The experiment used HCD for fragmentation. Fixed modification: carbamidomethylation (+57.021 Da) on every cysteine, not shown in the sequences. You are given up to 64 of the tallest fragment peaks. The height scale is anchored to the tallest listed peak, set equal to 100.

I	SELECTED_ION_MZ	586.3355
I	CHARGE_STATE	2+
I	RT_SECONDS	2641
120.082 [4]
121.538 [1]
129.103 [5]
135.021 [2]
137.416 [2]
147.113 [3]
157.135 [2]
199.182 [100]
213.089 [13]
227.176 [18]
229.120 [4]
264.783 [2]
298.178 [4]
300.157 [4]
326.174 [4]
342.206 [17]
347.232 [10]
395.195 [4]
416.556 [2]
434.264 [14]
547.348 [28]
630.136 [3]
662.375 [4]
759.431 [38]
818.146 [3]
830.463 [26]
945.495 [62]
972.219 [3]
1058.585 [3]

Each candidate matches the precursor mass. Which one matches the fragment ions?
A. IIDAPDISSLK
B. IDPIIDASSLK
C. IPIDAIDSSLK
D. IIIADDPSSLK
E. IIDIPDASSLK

A.

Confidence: 0.99
Peak annotations: {"y1": 147.11, "y3": 347.23, "y4": 434.26, "y5": 547.35, "y6": 662.38, "y7": 759.43, "y8": 830.46, "y9": 945.50, "y10": 1058.59, "b2": 227.18, "b3": 342.21, "y1-H2O": 129.10, "a2": 199.18, "int(PD)": 213.09, "int(ID)": 229.12, "int(IDA)": 300.16, "int(PDI)": 326.17}